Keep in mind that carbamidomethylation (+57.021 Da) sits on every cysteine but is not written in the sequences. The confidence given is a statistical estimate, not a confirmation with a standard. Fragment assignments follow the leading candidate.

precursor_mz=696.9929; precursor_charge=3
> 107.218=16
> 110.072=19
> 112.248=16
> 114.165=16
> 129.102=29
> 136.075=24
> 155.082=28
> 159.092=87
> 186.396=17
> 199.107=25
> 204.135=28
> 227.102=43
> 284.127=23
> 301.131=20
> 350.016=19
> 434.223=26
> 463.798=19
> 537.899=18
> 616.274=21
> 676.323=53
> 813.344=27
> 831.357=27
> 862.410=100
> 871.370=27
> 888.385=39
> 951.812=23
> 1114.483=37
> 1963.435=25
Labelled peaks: {"y2": 204.14, "y4": 434.22, "y6": 676.32, "y7": 862.41, "b7": 831.36, "b8": 888.39, "b10": 1114.48, "y1-H2O": 129.10, "b7-H2O": 813.34, "b8-NH3": 871.37, "int(GP)": 155.08, "int(PE-CO)": 199.11, "int(PE)": 227.10, "int(GPE)": 284.13, "int(HY)": 301.13, "imm H": 110.07, "imm Y": 136.08, "imm W": 159.09}
Potential peptides:
1. QAHYETTGPEIWNQTEGK [highly likely, 90%]
PTMs: none
Chemical formula: C91H133N25O32
Mass error: +1.0 ppm
Bond coverage: 7 of 17
Protein: Cysteine synthase 1 (LOC112292369, A9TXJ4)
Protein positions: 216-233
Taxon: Physcomitrium patens
Precursor neutral mass: 2087.957 Da
Residues the ladder does not order: Q1-T7, P9-E10, N13-Q14, T15-E16, G17-K18

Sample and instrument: Sample from Physcomitrium patens. Proteins were subjected to digestion with trypsin. The instrument was Q Exactive, and the fragmentation method was HCD.